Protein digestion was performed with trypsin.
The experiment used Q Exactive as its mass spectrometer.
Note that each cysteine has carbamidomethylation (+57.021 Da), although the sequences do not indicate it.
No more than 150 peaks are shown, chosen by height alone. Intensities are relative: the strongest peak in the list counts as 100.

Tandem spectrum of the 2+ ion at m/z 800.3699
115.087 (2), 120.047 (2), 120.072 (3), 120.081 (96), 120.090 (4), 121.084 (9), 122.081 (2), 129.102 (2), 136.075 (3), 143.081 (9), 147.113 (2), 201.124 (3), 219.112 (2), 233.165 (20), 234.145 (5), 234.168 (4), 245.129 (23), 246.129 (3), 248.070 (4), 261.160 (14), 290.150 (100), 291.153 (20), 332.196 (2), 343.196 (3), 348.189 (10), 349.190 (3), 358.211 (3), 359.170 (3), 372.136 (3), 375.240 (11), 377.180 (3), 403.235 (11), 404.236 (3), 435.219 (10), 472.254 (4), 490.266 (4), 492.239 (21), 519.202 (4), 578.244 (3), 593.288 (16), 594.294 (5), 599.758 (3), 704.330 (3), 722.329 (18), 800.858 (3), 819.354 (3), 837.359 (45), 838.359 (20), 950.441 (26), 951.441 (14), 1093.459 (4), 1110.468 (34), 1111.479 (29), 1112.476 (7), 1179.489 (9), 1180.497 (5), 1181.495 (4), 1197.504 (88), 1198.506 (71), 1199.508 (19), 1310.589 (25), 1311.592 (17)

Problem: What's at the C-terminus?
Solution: Lysine, symbol K.

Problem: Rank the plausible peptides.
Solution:
- AAFLSCIDETGSNSK: 99%

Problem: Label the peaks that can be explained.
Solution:
mz,ion
115.087,a2
120.081,imm. F
121.084,imm. F iso1
129.102,y1-H2O
143.081,b2
147.113,y1
201.124,LS internal
219.112,AF internal
233.165,FL-CO internal
234.145,y2
234.168,FL-CO internal iso1
248.070,SC internal
261.160,FL internal
290.150,b3
291.153,b3 iso1
332.196,AFL internal
348.189,y3
349.190,y3 iso1
375.240,a4
403.235,b4
404.236,b4 iso1
435.219,y4
472.254,b5-H2O
490.266,b5
492.239,y5
593.288,y6
594.294,y6 iso1
722.329,y7
819.354,y8-H2O
837.359,y8
838.359,y8 iso1
950.441,y9
951.441,y9 iso1
1110.468,y10
1111.479,y10 iso1
1112.476,y10 iso2
1179.489,y11-H2O
1180.497,y11-H2O iso1
1181.495,y11-H2O iso2
1197.504,y11
1198.506,y11 iso1
1199.508,y11 iso2
1310.589,y12
1311.592,y12 iso1

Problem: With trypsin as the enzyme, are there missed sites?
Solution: Count: 0.